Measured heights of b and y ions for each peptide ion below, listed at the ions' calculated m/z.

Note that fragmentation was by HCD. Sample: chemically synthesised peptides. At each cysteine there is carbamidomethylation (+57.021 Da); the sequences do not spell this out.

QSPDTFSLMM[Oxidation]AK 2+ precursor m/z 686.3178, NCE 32
(147.113;27) = y1
(216.098;57) = b2
(218.150;23) = y2
(313.151;3) = b3
(365.185;42) = y3
(496.226;50) = y4
(578.772;62) = y10^2
(609.310;30) = y5
(622.289;6) = y11^2
(676.294;2) = b6
(696.342;100) = y6
(843.410;60) = y7
(944.458;45) = y8
(1059.485;33) = y9
(1156.538;90) = y10
(1243.570;6) = y11

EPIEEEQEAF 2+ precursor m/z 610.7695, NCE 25
(166.086;100) = y1
(237.123;25) = y2
(340.187;7) = b3
(469.229;8) = b4
(598.272;9) = b5
(727.314;15) = b6
(855.373;29) = b7
(984.416;50) = b8
(1055.453;31) = b9

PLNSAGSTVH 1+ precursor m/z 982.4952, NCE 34
(156.077;100) = y1
(211.144;30) = b2
(255.145;28) = y2
(325.187;73) = b3
(356.193;18) = y3
(412.219;33) = b4
(443.225;19) = y4
(483.256;15) = b5
(500.246;35) = y5
(540.278;11) = b6
(571.283;21) = y6
(627.310;9) = b7
(658.315;17) = y7
(728.357;11) = b8
(772.358;13) = y8
(827.426;7) = b9
(885.442;7) = y9

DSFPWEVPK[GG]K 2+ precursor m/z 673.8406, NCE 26
(203.066;2) = b2
(350.135;2) = b3
(389.251;2) = y2
(447.187;3) = b4
(486.303;25) = y3
(499.277;100) = y7^2
(572.811;21) = y8^2
(585.372;10) = y4
(714.414;10) = y5
(762.309;3) = b6
(861.378;3) = b7
(900.494;8) = y6
(997.547;31) = y7

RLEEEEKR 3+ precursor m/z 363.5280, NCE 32
(175.119;92) = y1
(216.632;9) = y3^2
(270.192;82) = b2
(303.214;79) = y2
(399.235;100) = b3
(432.257;43) = y3
(528.278;50) = b4
(561.299;33) = y4
(657.320;16) = b5
(690.342;10) = y5

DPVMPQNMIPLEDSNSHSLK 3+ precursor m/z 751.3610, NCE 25
(147.113;2) = y1
(213.087;10) = b2
(260.197;1) = y2
(312.155;61) = b3
(347.229;2) = y3
(443.196;25) = b4
(484.288;1) = y4
(508.736;2) = y9^2
(565.278;1) = y10^2
(571.320;2) = y5
(613.804;51) = y11^2
(668.307;2) = b6
(670.346;4) = y12^2
(685.363;1) = y6
(772.395;7) = y7
(782.350;24) = b7
(792.888;3) = y14^2
(856.917;2) = y15^2
(887.422;8) = y8
(905.444;100) = y16^2
(913.391;25) = b8
(970.964;28) = y17^2
(1016.464;11) = y9
(1020.498;4) = y18^2
(1026.475;15) = b9
(1129.548;5) = y10
(1226.601;95) = y11
(1339.685;5) = y12
(1584.769;2) = y14

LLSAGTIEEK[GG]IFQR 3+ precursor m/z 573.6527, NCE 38
(175.119;42) = y1
(227.175;32) = b2
(303.178;25) = y2
(314.207;7) = b3
(403.238;3) = y5^2
(450.246;79) = y3
(467.759;1) = y6^2
(532.280;3) = y7^2
(543.314;1) = b6
(563.330;62) = y4
(588.822;3) = y8^2
(639.346;2) = y9^2
(667.857;2) = y10^2
(703.375;1) = y11^2
(746.891;2) = y12^2
(805.468;40) = y5
(934.510;54) = y6
(1063.553;100) = y7
(1176.637;34) = y8
(1277.685;5) = y9
(1334.706;12) = y10
(1405.743;2) = y11

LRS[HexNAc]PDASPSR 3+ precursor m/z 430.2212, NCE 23
(175.119;11) = y1
(180.106;8) = y3^2
(270.192;10) = b2
(359.204;52) = y3
(365.180;8) = y7^2
(517.273;100) = y5
(729.353;10) = y7

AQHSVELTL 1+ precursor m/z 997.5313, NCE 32
(337.162;76) = b3
(424.194;69) = b4
(523.262;36) = b5
(652.305;100) = b6
(765.389;54) = b7
(798.436;26) = y7
(866.437;20) = b8